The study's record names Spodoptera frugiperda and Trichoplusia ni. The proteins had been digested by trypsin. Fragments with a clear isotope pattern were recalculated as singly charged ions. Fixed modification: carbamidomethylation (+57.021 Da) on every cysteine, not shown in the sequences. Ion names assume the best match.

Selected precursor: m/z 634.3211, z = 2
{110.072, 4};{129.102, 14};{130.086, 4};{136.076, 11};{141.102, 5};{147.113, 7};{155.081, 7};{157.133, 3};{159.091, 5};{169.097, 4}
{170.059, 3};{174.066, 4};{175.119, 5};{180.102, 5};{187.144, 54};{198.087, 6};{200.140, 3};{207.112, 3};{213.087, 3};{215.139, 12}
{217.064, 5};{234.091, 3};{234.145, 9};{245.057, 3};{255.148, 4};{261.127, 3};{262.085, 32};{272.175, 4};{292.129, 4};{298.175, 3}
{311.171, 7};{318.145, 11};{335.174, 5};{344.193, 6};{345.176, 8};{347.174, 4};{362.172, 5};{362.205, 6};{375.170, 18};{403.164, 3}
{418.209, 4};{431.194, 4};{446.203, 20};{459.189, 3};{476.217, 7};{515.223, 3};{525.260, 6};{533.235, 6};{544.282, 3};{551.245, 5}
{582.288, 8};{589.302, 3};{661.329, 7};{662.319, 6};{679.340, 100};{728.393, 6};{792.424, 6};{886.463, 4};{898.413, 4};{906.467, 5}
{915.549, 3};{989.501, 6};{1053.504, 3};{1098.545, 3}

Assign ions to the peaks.
y1 at 147.113, y2 at 234.145, y3 at 362.205, y5 at 582.288, y6 at 679.340, y7 at 792.424, y8 at 906.467, y9 at 1053.504, b2 at 215.139, b3 at 362.172, b4 at 476.217, b5 at 589.302, y1-H2O at 129.102, y1-NH3 at 130.086, y3-H2O at 344.193, y3-NH3 at 345.176, y6-H2O at 661.329, y6-NH3 at 662.319, y9-CH4SO at 989.501, b3-CH4SO at 298.175, b4-NH3 at 459.189, a2 at 187.144, internal-PG at 155.081, internal-M[+15.9949]N-CO at 234.091, internal-LM[+15.9949] at 261.127, internal-M[+15.9949]N at 262.085, internal-YQ at 292.129, internal-PGY at 318.145, internal-LM[+15.9949]N at 375.170, internal-PGYQ at 446.203, internal-PGYQS at 533.235, imm Y at 136.076

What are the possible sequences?
TLM[+15.9949]NIPGYQSK (confident, 99%)

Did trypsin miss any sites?
There are none.

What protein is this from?
Valine--tRNA ligase (LOC118269317, A0A9R0DXX1, Spodoptera frugiperda), residues 311 to 321; it is shared, with other genes numbering 1.

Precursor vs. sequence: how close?
Theoretical m/z = 634.3212, thus error = -0.1 ppm.

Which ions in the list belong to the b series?
b2, b3, b4 and b5.